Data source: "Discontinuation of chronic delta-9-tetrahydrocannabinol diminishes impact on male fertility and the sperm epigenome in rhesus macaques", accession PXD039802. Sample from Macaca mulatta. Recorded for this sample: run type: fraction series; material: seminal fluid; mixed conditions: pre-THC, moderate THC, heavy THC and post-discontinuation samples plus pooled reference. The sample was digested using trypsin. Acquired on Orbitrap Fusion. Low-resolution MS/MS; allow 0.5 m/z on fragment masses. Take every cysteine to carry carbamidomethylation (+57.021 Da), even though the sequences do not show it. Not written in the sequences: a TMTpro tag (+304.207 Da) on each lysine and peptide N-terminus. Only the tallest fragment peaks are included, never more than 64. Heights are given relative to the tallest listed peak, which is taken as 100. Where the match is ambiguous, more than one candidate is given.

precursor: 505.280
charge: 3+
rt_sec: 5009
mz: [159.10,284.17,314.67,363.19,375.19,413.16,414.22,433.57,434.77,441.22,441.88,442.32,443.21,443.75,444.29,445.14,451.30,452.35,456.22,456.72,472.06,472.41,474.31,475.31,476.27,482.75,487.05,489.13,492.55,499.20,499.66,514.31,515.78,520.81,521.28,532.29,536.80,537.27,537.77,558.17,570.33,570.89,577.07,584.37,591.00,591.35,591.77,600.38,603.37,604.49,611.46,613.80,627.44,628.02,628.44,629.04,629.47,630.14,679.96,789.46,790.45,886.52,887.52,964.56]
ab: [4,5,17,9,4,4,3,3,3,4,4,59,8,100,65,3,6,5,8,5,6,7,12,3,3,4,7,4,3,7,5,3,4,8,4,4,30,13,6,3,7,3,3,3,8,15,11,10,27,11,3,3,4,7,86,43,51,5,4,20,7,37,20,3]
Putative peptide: HWPWEVSLR
Estimated probability: 99%
Runners-up: -
PTMs: only the fixed ones | Formula: C66[13C]7H105N17[15N]2O16 | Monoisotopic mass: 1512.8162 Da | Observed mass: 1512.818 Da | Order not shown by the fragments: L8-R9
Annotation: [(443.75, "y7^2"), (628.44, "b2"), (442.32, "b1"), (886.52, "y7"), (536.80, "y8^2"), (603.37, "y5"), (789.46, "y6"), (887.52, "y7 13C"), (314.67, "b2^2"), (474.31, "y4"), (604.49, "y5 13C"), (600.38, "a2"), (363.19, "b3^2"), (456.22, "b4^2"), (520.81, "b5^2"), (443.21, "b1 13C"), (790.45, "y6 13C"), (570.33, "b6^2"), (159.10, "immonium W"), (375.19, "y3"), (475.31, "y4 13C"), (613.80, "b7^2")]